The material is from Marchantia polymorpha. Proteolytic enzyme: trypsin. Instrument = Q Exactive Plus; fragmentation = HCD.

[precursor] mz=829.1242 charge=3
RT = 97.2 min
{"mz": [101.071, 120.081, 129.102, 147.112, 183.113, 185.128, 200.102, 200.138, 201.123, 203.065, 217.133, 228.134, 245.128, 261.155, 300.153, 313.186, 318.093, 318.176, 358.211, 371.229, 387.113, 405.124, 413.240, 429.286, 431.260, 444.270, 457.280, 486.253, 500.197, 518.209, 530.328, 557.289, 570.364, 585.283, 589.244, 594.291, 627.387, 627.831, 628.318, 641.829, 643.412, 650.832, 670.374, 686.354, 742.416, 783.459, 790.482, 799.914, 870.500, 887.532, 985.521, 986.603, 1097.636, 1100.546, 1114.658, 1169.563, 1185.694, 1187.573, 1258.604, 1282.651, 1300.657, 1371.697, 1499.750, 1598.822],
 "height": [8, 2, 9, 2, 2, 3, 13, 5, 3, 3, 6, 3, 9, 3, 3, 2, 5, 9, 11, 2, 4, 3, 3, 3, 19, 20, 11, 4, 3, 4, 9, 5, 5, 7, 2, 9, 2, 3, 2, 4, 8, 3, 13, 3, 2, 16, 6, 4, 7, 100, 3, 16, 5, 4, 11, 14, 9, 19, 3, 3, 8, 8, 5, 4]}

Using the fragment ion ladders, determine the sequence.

Precursor at m/z 829.1242 and 3+, hence neutral mass 2484.351 Da.

For the y series, read from the C-terminus and start from water plus a proton (19.018):
y1 147.112: +128.094 = K
y2 261.155: +114.043 = N
y3 318.176: +57.021 = G
y4 431.260: +113.084 = L/I
y5 530.328: +99.068 = V
y6 643.412: +113.084 = L/I
y7 790.482: +147.070 = F
y8 887.532: +97.050 = P
y9 986.603: +99.071 = V
y10 1114.658: +128.055 = Q
y11 1185.694: +71.036 = A
Delta mass, final y ion to intact peptide (MH+): 1299.66 = an unassigned stretch

The b series is read from the N-terminus and starts from a proton (1.007):
b ion 371.229: +370.222 = an unassigned stretch
b ion 486.253: +115.024 = D
b ion 557.289: +71.036 = A
b ion 670.374: +113.085 = L/I
b ion 783.459: +113.085 = L/I
b ion 985.521: +202.062 = a gap that may be A + M, or D + S (this step gives no order)
b ion 1100.546: +115.025 = D
b ion 1187.573: +87.027 = S
b ion 1300.657: +113.084 = L/I
b ion 1371.697: +71.040 = A
b ion 1499.750: +128.053 = Q
b ion 1598.822: +99.072 = V

Together the steps give (370.222 Da)DALL(202.062 Da)DSLAQVPFLVLGNK, with each open stretch written as its mass. L = Leu or Ile.

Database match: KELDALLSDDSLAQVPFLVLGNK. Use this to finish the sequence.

- KEL: calculated 370.222, observed 370.222
- SD: calculated 202.059, observed 202.062
Its calculated mass is 2484.348 Da, and the precursor gives 2484.351.

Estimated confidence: 99%
Marked peaks: 101.071 Q immonium; 120.081 F immonium; 129.102 y1-H2O; 147.112 y1; 183.113 int(LS-H2O); 185.128 int(AL); 200.102 int(AQ); 200.138 int(QV-CO); 201.123 int(LS); 203.065 int(SD); 217.133 int(PF-CO); 228.134 int(QV); 245.128 int(PF); 261.155 y2; 300.153 int(LDA); 313.186 int(LAQ); 318.093 int(SDD); 318.176 y3; 358.211 int(PFL); 371.229 b3; 405.124 int(SDDS); 413.240 int(LDAL); 431.260 y4; 444.270 y8²⁺; 457.280 int(VPFL); 486.253 b4; 530.328 y5; 557.289 b5; 570.364 int(PFLVL); 585.283 b11-H2O²⁺; 594.291 b11²⁺; 627.387 int(PFLVLG); 641.829 b12-H2O²⁺; 643.412 y6; 650.832 b12²⁺; 670.374 b6; 686.354 b13²⁺; 742.416 y14-NH3²⁺; 783.459 b7; 790.482 y7; 799.914 b15²⁺; 887.532 y8; 985.521 b9; 986.603 y9; 1097.636 y10-NH3; 1100.546 b10; 1114.658 y10; 1169.563 b11-H2O; 1185.694 y11; 1187.573 b11; 1282.651 b12-H2O; 1300.657 b12; 1371.697 b13; 1499.750 b14; 1598.822 b15